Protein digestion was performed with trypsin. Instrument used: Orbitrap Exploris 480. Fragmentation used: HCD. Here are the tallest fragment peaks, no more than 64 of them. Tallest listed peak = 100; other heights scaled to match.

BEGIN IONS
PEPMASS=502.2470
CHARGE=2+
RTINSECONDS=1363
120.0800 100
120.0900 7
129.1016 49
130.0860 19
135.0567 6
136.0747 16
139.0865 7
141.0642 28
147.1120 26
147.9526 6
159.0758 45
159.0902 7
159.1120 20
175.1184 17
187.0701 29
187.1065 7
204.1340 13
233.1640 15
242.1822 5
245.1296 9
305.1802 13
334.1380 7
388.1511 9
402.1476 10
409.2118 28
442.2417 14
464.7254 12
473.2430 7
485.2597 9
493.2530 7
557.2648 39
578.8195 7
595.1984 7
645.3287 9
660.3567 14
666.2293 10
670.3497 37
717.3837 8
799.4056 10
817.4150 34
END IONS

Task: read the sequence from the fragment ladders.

The precursor m/z of 502.2470 at charge 2+ translates to a neutral mass of 1002.479 Da.

y series from the C-terminal end, starting value H2O + H+ (19.018):
y1 147.1120: +128.0942 = K
y2 204.1340: +57.0220 = G
y3 305.1802: +101.0462 = T
y4 442.2417: +137.0615 = H
y5 557.2648: +115.0231 = D
y6 670.3497: +113.0849 = L/I
y7 817.4150: +147.0653 = F
Going from the last y ion to the whole peptide (MH+): 186.07 = a gap that fits W, or A + D, or E + G (order open)

b fragments, read from the N-terminus, starting with one proton (1.007):
b? 187.0701: +186.0628 = a gap that fits W, or A + D, or E + G (order open)
b? 334.1380: +147.0679 = F

So far the sequence reads [186.0628 Da]FLDHTGK, with masses in place of the unread parts. L stands for leucine or isoleucine, which have the same mass.

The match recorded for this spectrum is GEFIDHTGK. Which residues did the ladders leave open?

GE weighs 186.064, for the gap of 186.0628.
Peptide mass: 1002.477 Da (calculated).

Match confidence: 0.99
Fragment assignments: imm F 120.0800 | y1-H2O 129.1016 | y1-NH3 130.0860 | y1 147.1120 | a2 159.0758 | b2 187.0701 | y2-NH3 187.1065 | y2 204.1340 | y3 305.1802 | b3 334.1380 | y7²⁺ 409.2118 | y4 442.2417 | y8-H2O²⁺ 464.7254 | y5 557.2648 | y6 670.3497 | y7-H2O 799.4056 | y7 817.4150